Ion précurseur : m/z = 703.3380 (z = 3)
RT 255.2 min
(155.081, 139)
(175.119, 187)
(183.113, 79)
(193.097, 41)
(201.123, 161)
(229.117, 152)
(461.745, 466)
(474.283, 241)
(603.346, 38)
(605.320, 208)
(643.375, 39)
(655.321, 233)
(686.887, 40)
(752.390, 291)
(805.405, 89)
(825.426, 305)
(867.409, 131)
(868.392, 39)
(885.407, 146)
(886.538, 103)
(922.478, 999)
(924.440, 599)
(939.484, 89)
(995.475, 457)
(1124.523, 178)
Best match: LNQDWVEVEAGDFMWLR
P(correct): 99%
Molecular formula: C96H138N24O28S; Calculated mass: 2106.9833 Da; Matched intensity: 51%; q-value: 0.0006
Fragment assignments: y1 at 175.119 | int(VE-28) at 201.123 | int(VE) at 229.117 | y3 at 474.283 | y4 at 605.320 | y5 at 752.390 | y6 at 867.409 | b7-17 at 868.392 | b7 at 885.407 | y7 at 924.440 | y8 at 995.475 | y9 at 1124.523

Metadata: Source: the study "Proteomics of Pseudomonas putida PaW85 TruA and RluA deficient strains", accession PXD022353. This one is from Pseudomonas putida KT2440. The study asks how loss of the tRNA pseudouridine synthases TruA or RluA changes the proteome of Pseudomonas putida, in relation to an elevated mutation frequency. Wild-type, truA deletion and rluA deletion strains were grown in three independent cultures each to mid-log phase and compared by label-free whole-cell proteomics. Recorded for this sample: strain: PaW85 (KT2440 isogenic); material: whole cells; genotype: rluA deletion; medium: M9 glucose + casamino acids; time: mid-log phase. Cleavage enzyme: trypsin. For these measurements the instrument was LTQ Orbitrap XL.